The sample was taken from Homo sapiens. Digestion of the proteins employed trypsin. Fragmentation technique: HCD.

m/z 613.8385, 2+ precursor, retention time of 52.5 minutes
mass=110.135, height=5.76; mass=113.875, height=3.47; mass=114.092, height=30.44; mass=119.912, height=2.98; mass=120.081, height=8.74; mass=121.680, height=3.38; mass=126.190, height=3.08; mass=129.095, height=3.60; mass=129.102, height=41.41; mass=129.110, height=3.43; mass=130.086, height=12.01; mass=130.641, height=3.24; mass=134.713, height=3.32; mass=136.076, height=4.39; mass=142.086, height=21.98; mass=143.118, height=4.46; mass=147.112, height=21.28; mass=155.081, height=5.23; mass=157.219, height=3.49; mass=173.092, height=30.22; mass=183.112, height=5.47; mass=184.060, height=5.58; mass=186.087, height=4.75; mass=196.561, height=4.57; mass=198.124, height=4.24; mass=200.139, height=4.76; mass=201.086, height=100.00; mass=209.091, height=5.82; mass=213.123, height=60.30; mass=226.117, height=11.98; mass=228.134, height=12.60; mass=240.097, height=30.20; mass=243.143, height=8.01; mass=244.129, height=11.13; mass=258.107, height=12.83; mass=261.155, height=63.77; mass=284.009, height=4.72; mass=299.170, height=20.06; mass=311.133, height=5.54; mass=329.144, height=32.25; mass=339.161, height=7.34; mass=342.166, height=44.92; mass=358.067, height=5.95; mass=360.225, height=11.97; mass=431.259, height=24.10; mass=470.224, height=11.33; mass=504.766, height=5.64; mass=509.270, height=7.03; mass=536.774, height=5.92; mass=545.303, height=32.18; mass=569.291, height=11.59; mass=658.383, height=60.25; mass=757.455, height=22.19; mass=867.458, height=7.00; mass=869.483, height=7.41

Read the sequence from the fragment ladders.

The precursor m/z of 613.8385 at charge 2+ translates to a neutral mass of 1225.662 Da.

Starting from water plus a proton (19.018), the y series reads from the C-terminus:
y1 147.112: +128.094 = K
y2 261.155: +114.043 = N
y3 360.225: +99.070 = V
y4 431.259: +71.034 = A
y5 545.303: +114.044 = N
y6 658.383: +113.080 = L/I
y7 757.455: +99.072 = V
Mass difference, last y ion to MH+: 469.21 = residues left unassigned

Take a proton (1.007) as the start and read the b series from the N-terminus:
b1 142.086: +141.079 = V with the terminal +42.01
b2 213.123: +71.037 = A
b3 342.166: +129.043 = E
b4 470.224: +128.058 = Q
b5 569.291: +99.067 = V
b? 867.458: +298.167 = residues left unassigned
Last b ion to whole peptide (MH+, less water): 341.20 = residues left unassigned

The peptide assignment is (+42.01)-VAEQVLNAVNK, for which the calculated mass is 1225.667 Da. Note that the steps do not separate L from I.

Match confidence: secure
Annotation: y1 = 147.112, y2 = 261.155, y3 = 360.225, y4 = 431.259, y5 = 545.303, y6 = 658.383, y7 = 757.455, b1 = 142.086, b2 = 213.123, b3 = 342.166, b4 = 470.224, b5 = 569.291, b8 = 867.458, y1-H2O = 129.102, y1-NH3 = 130.086, y2-H2O = 243.143, y2-NH3 = 244.129, a1 = 114.092, internal AE-CO = 173.092, internal NA = 186.087, internal QV-CO = 200.139, internal AE = 201.086, internal QV = 228.134, internal EQ-H2O = 240.097, internal EQ = 258.107, internal LNA = 299.170, internal AEQ-H2O = 311.133, internal AEQ = 329.144